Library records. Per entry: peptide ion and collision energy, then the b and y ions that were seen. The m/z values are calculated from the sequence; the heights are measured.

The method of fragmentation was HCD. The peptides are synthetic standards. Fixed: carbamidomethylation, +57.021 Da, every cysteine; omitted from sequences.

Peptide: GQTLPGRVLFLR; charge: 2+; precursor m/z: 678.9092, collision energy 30
(175.1190;100) [y1]
(287.1350;73) [b3]
(1182.6993;58) [b11]
(186.0873;35) [b2]
(957.5992;21) [y8]
(479.3033;19) [y8^2]
(1069.6152;19) [b10]
(535.8453;16) [y9^2]
(400.2191;15) [b4]
(922.5469;15) [b9]
(710.3944;6) [b7]
(288.2030;5) [y2]
(586.3691;5) [y10^2]

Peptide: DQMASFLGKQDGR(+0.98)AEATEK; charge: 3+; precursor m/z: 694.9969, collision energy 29
(244.0928;100) [b2]
(920.4489;45) [y17^2]
(854.9286;40) [y16^2]
(819.4101;33) [y15^2]
(375.1333;25) [b3]
(648.3199;23) [y6]
(645.8179;17) [y12^2]
(775.8941;17) [y14^2]
(702.3599;15) [y13^2]
(446.1704;10) [b4]
(448.2402;10) [y4]
(147.1128;7) [y1]
(862.4265;7) [y8]
(577.2828;6) [y5]
(977.4534;6) [y9]
(377.2031;5) [y3]
(1105.5120;5) [y10]
(1290.6284;5) [y12]
(533.2025;4) [b5]
(276.1554;2) [y2]
(617.3071;2) [y11^2]
(793.3549;2) [b7]
(978.4713;2) [b9]

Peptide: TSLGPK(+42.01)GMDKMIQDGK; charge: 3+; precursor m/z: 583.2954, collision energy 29
(723.8576;100) [y13^2]
(780.3997;45) [y14^2]
(695.3469;44) [y12^2]
(189.0870;23) [b2]
(204.1343;22) [y2]
(823.9156;11) [y15^2]
(1122.5282;11) [y10]
(147.1128;9) [y1]
(319.1612;7) [y3]
(447.2198;7) [y4]
(560.3038;7) [y5]
(646.8205;7) [y11^2]
(715.3625;7) [b13^2]
(691.3444;5) [y6]
(819.4393;5) [y7]
(934.4662;3) [y8]
(561.7678;2) [y10^2]
(1292.6337;2) [y11]

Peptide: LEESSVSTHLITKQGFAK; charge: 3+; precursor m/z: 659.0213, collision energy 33
(866.9650;100) [y16^2]
(243.1339;94) [b2]
(802.4437;66) [y15^2]
(931.4863;45) [y17^2]
(779.4410;44) [y7]
(665.8775;41) [y12^2]
(892.5251;39) [y8]
(758.9277;37) [y14^2]
(1005.6091;31) [y9]
(715.4117;24) [y13^2]
(147.1128;23) [y1]
(571.8376;22) [y10^2]
(422.2398;20) [y4]
(1142.6681;20) [y10]
(218.1499;16) [y2]
(550.2984;15) [y5]
(622.3615;14) [y11^2]
(372.1765;13) [b3]
(1330.7478;13) [y12]
(678.3933;12) [y6]
(183.1128;9) [y3^2]
(805.9229;9) [b15^2]
(365.2183;5) [y3]
(970.4476;5) [b9]
(1083.5317;5) [b10]
(1429.8162;3) [y13]

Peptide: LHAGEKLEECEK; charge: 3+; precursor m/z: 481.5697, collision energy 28
(596.7794;100) [y10^2]
(251.1503;42) [b2]
(561.2608;15) [y9^2]
(694.2712;14) [y5]
(665.3088;13) [y11^2]
(565.2286;8) [y4]
(807.3553;8) [y6]
(322.1874;6) [b3]
(147.1128;5) [y1]
(468.2288;5) [y7^2]
(404.1813;4) [y6^2]
(436.1860;4) [y3]
(508.2514;4) [b5]
(636.3464;4) [b6]
(318.6768;3) [b6^2]
(375.2189;3) [b7^2]
(439.7402;2) [b8^2]
(276.1554;1) [y2]
(532.7501;1) [y8^2]
(648.7981;1) [b11^2]
(935.4503;1) [y7]

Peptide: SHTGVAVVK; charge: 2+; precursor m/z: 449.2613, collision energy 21
(673.4243;100) [y7]
(225.0982;84) [b2]
(572.3766;32) [y6]
(405.7452;20) [y8^2]
(147.1128;18) [y1]
(652.3413;18) [b7]
(326.1459;17) [b3]
(751.4097;13) [b8]
(246.1812;11) [y2]
(553.2729;5) [b6]
(482.2358;3) [b5]
(416.2867;2) [y4]
(515.3552;1) [y5]

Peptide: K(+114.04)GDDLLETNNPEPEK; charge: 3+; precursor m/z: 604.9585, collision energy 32
(373.2082;100) [y3]
(643.3046;74) [b5]
(599.3035;59) [y5]
(756.3887;27) [b6]
(147.1128;19) [y1]
(530.2205;18) [b4]
(713.3464;13) [y6]
(928.4371;12) [y8]
(827.3893;10) [y7]
(300.1554;9) [y5^2]
(885.4312;9) [b7]
(276.1554;7) [y2]
(1057.4796;7) [y9]
(415.1936;6) [b3]
(502.2508;5) [y4]
(986.4789;2) [b8]
(493.7431;1) [b8^2]
(1100.5219;1) [b9]

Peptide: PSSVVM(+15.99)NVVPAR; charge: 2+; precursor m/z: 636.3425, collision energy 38
(343.2088;100) [y3]
(442.2773;46) [y4]
(272.1241;43) [b3]
(655.3886;40) [y6]
(185.0921;32) [b2]
(175.1190;31) [y1]
(371.1925;28) [b4]
(541.3456;20) [y5]
(802.4240;19) [y7]
(901.4924;15) [y8]
(1174.6249;8) [y11]
(470.2609;6) [b5]
(1087.5929;6) [y10]
(1000.5608;4) [y9]
(246.1561;3) [y2]
(617.2963;3) [b6]
(401.7156;2) [y7^2]
(731.3392;2) [b7]
(830.4077;1) [b8]

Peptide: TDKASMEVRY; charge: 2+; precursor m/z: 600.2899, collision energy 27
(855.4029;100) [y7]
(784.3658;90) [y6]
(492.2526;86) [y8^2]
(416.2140;32) [b4]
(437.2507;22) [y3]
(697.3338;22) [y5]
(549.7661;18) [y9^2]
(983.4979;14) [y8]
(345.1768;13) [b3]
(566.2933;13) [y4]
(509.7529;11) [b9^2]
(217.0819;7) [b2]
(503.2460;7) [b5]
(338.1823;5) [y2]
(763.3291;5) [b7]
(182.0812;3) [y1]
(634.2865;3) [b6]
(862.3975;2) [b8]
(1098.5248;1) [y9]